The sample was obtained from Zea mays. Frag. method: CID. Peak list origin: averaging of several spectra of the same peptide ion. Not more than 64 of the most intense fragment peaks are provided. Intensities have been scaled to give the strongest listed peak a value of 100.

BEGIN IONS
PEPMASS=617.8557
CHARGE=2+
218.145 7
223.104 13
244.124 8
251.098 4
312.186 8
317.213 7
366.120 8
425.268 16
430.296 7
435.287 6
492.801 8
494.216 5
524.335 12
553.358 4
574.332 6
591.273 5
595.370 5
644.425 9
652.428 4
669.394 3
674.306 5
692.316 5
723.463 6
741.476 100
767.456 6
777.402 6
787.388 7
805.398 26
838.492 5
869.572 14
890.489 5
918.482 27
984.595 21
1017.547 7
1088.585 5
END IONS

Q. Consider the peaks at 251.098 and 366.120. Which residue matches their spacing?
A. Subtraction gives 115.022, which matches the residue mass of aspartate (D) (115.027).

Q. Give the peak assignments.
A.
y2 +AK	218.145
y3 +V	317.213
y4 +L	430.296
y6 +TI	644.425
y7 +P	741.476
y8 +K	869.572
y8++	435.287
y9 +D	984.595
y9++	492.801
y10++ +Y	574.332
b2 +SY	251.098
b3 +D	366.120
b4 +K	494.216
b5 +P	591.273
b6 +T	692.316
b7 +I	805.398
b8 +L	918.482
b9 +V	1017.547
b10 +A	1088.585
y7-H2O	723.463
b6-H2O	674.306
b7-H2O	787.388
a2	223.104
a7	777.402
a8	890.489
DK internal	244.124
PTI internal	312.186
PTIL internal	425.268
PTILV internal	524.335
PTILVA internal	595.370

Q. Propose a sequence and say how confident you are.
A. SYDKPTILVAK [0.99]

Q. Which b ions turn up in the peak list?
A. b2, b3, b4, b5, b6, b7, b8, b9 and b10.

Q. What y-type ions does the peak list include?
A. y2, y3, y4, y6, y7, y8, y9 and y10.

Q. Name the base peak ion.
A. The ion observed at m/z 741.476 is y7. It represents the last 7 residues (PTILVAK), charge 1+.

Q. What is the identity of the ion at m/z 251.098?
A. m/z 251.098 represents b2, namely the first 2 residues (SY), charge 1+.